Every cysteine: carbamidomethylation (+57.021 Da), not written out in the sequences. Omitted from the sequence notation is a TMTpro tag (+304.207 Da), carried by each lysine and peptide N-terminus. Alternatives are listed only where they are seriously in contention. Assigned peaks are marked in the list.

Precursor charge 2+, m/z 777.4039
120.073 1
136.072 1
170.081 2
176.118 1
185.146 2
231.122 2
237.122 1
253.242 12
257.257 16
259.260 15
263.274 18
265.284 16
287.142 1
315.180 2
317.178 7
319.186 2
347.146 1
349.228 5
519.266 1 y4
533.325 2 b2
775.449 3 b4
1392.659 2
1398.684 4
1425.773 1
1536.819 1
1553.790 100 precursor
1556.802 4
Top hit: EVLEMESAWR
Est. probability: 90%
Mods: only the fixed ones
Chemical formula: C62[13C]7H109N15[15N]2O21S
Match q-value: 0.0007
Observed mass: 1552.793 Da

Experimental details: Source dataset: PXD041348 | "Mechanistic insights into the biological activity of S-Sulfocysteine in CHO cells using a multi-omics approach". The specimen is from Cricetulus griseus. Recorded for this sample: run type: fraction series; strain: CHO-K1 GS; material: cells; extract: tryptic peptides, high pH reversed-phase fraction; fraction: fraction 2. Proteins were subjected to digestion with trypsin. Recorded on timsTOF Pro.